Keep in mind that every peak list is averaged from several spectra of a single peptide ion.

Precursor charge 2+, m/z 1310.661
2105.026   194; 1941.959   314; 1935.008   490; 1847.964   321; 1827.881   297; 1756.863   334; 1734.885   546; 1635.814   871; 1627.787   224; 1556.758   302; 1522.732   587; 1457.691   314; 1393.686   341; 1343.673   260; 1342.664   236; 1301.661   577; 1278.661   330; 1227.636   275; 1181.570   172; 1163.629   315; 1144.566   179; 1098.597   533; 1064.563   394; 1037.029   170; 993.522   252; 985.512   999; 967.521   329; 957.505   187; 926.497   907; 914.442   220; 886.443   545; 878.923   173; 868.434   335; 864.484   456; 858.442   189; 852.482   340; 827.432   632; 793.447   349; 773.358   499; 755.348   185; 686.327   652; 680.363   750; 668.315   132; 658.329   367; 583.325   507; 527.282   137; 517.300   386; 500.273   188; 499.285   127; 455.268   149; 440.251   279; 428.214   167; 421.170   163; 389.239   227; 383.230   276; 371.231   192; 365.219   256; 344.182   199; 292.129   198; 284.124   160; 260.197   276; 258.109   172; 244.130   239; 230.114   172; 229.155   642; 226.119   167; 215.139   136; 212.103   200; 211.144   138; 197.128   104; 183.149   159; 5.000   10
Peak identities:
230.114  int(QE-CO)
258.109  int(QE)
260.197  y2
292.129  int(YQ)
371.231  y3-H2O
389.239  y3
421.170  int(YQE)
499.285  y4-H2O
500.273  y4-NH3
517.300  y4
658.329  a7
668.315  b7-H2O
680.363  y5
686.327  b7
755.348  b8-H2O
773.358  b8
793.447  y6
858.442  a9
864.484  y7
868.434  b9-H2O
878.923  b17(2+)
886.443  b9
914.442  b18(2+)
957.505  a10
985.512  b10
993.522  y8
1064.563  y9
1098.597  b11
1163.629  y10
1227.636  b12
1278.661  y11
1301.661  prec-H2O(2+)
1342.664  b13
1343.673  b13 M+1
1393.686  y12
1457.691  b14
1522.732  y13
1556.758  b15
1627.787  b16
1635.814  y14
1734.885  y15
1827.881  b18
1847.964  y16
1935.008  y17
Top hit: YGLSAGHSLVIEDDVAEALYQELK (near certain, 99%)
Share of listed intensity explained: 68%; Bond coverage: 16 of 23; Order not shown by the fragments: Y1-H7, L23-K24

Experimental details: Sample origin: Escherichia coli. Fragmentation = HCD.